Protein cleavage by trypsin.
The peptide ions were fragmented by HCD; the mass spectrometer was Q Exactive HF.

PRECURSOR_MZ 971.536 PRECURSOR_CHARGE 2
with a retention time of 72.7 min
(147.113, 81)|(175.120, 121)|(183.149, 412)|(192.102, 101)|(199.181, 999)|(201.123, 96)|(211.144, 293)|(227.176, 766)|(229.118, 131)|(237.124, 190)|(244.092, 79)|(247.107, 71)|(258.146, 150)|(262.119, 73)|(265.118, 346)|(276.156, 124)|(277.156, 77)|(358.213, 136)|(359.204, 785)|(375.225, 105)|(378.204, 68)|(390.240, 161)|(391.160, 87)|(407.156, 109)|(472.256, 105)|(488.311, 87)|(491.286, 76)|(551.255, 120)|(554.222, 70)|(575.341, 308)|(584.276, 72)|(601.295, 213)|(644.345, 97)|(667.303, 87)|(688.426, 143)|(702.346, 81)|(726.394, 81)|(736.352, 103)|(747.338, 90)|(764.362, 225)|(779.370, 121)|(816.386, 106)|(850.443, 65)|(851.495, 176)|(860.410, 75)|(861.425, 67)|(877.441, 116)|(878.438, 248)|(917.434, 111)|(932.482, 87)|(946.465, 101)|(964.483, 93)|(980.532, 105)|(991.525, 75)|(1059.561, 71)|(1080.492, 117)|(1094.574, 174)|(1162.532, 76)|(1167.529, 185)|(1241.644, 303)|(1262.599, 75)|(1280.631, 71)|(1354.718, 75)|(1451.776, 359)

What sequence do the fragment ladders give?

Precursor at m/z 971.536 and 2+, hence neutral mass 1941.057 Da.

y series from the C-terminal end, starting value H2O + H+ (19.018):
y1 147.113: +128.095 = K
y2 276.156: +129.043 = E
y3 375.225: +99.069 = V
y4 488.311: +113.086 = L/I
y5 575.341: +87.030 = S
y6 688.426: +113.085 = L/I
y7 851.495: +163.069 = Y
y8 980.532: +129.037 = E
y9 1094.574: +114.042 = N
y10 1241.644: +147.070 = F
y11 1354.718: +113.074 = L/I
y12 1451.776: +97.058 = P
Last y ion to MH+: 490.29 = residues left unassigned

b fragments, read from the N-terminus, starting with one proton (1.007):
b2 227.176: +226.169 = tentatively L/I + L/I
b3 390.240: +163.064 = Y
b4 491.286: +101.046 = T

Partial sequence: [gap 226.169]YTPLFNEYLSLVEK. I and L are not distinguished.

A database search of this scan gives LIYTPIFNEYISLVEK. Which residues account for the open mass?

226.169: LI, 226.168 by calculation
Its calculated mass is 1941.050 Da, and the precursor gives 1941.057.

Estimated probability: 99%
Assigned peaks: 147.11 = y1 | 276.16 = y2 | 375.23 = y3 | 488.31 = y4 | 575.34 = y5 | 688.43 = y6 | 851.50 = y7 | 980.53 = y8 | 1094.57 = y9 | 1241.64 = y10 | 1354.72 = y11 | 1451.78 = y12 | 726.39 = y12 2+ | 227.18 = b2 | 390.24 = b3 | 491.29 = b4 | 258.15 = y2-H2O | 199.18 = a2 | 183.15 = internal PI-CO | 201.12 = internal IS | 211.14 = internal PI | 229.12 = internal VE | 237.12 = internal YT-CO | 244.09 = internal NE | 247.11 = internal YT-H2O | 262.12 = internal FN | 265.12 = internal YT | 277.16 = internal IY | 358.21 = internal PIF | 378.20 = internal IYT | 391.16 = internal FNE | 407.16 = internal NEY | 472.26 = internal PIFN | 554.22 = internal FNEY | 601.30 = internal PIFNE | 764.36 = internal PIFNEY